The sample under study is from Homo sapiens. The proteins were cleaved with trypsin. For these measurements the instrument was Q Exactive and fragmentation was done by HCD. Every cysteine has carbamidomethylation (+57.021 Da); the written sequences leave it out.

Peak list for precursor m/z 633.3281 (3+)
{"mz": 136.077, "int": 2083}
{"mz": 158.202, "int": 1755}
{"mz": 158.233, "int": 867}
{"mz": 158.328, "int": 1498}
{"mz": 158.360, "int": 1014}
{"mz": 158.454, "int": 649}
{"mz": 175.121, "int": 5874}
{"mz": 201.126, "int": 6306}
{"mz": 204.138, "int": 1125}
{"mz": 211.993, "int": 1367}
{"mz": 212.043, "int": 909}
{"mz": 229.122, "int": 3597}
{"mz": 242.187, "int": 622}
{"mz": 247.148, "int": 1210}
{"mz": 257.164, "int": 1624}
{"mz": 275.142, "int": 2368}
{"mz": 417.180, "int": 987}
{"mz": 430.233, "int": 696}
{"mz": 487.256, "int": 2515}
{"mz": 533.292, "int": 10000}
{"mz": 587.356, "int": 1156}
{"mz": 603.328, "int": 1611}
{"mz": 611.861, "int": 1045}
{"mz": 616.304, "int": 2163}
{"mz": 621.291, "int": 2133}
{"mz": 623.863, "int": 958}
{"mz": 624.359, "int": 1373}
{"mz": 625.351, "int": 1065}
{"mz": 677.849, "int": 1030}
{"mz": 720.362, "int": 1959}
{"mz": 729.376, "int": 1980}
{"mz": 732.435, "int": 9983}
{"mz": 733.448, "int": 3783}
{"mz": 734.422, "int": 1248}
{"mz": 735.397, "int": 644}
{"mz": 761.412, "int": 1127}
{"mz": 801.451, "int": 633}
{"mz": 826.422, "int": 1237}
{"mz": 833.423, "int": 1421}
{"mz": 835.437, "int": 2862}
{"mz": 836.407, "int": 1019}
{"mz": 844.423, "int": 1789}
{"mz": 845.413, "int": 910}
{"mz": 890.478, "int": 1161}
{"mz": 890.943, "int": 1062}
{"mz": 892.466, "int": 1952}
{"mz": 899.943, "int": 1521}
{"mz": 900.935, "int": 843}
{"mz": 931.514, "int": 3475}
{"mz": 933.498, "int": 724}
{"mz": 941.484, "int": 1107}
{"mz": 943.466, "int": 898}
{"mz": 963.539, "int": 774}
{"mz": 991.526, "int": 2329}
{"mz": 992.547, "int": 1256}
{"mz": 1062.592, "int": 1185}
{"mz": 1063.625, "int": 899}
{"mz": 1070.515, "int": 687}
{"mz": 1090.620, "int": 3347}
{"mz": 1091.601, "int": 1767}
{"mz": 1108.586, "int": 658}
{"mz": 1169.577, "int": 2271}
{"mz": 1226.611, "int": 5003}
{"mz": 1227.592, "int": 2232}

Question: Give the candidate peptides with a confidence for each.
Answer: VESDLKGPEVDIEGPEGK
Certainty: confident

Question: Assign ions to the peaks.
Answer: 204.138 y_2 +GK, 430.233 y_4 +PE, 487.256 y_5 +G, 616.304 y_6 +E, 844.423 y_8 +DI, 943.466 y_9 +V, 1226.611 y_12 +GPE, 677.849 y_13++ +K, 835.437 y_16++ +SDL, 899.943 y_17++ +E, 229.122 b_2 +VE, 729.376 b_7, 826.422 b_8 +P, 1169.577 b_11 +EVD, 890.943 y_17-H2O++, 201.126 a_2

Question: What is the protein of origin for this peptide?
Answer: Neuroblast differentiation-associated protein AHNAK (AHNAK, Q09666), residues 4484 to 4501.

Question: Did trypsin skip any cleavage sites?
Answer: Uncut after K6; total 1.